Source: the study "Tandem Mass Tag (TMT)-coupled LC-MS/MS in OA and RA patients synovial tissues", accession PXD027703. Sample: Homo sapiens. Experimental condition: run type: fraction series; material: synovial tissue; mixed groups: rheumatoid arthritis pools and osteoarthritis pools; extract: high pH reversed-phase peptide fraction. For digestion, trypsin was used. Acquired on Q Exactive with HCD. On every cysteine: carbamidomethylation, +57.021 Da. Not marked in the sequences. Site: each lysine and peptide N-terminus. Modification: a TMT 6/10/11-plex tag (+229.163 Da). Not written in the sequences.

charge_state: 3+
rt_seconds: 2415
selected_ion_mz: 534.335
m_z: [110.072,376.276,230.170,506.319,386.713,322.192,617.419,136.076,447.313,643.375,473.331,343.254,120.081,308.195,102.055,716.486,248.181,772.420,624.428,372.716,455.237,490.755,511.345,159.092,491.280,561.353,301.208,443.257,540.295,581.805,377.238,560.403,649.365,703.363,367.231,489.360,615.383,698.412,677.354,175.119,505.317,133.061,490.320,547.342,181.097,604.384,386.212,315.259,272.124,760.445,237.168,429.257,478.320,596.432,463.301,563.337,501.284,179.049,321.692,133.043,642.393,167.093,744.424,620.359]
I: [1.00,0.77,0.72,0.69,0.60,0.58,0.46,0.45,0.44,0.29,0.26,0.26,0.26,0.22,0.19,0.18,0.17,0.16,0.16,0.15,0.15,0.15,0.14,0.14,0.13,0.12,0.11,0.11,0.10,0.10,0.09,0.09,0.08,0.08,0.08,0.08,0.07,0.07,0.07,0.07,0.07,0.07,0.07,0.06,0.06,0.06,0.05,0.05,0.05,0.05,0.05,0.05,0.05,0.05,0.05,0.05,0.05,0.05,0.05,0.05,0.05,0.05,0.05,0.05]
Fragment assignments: 376.276 y1 +K, 447.313 y2 +A, 560.403 y3 +L, 617.419 y4 +G, 716.486 y5 +V, 343.254 b1 +L, 506.319 b2 +Y, 643.375 b3 +H, 322.192 b3^2+, 772.420 b4 +E, 386.713 b4^2+, 443.257 b5^2+ +L, 315.259 a1, 478.320 a2, 615.383 a3, 744.424 a4, 102.055 E immonium, 110.072 H immonium, 136.076 Y immonium, 230.170 tag ion
Suggested sequence: LYHELVGLAK (0.99)
Formula: C70[13C]8H127N15[15N]2O18 | Calculated mass: 1599.9754 Da | Explained intensity: 64% | Bond coverage: 9 of 9 | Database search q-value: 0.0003 | Protein match: Rho GTPase-activating protein 45 (ARHGAP45, Q92619) | Species: Homo sapiens | Observed mass: 1599.983 Da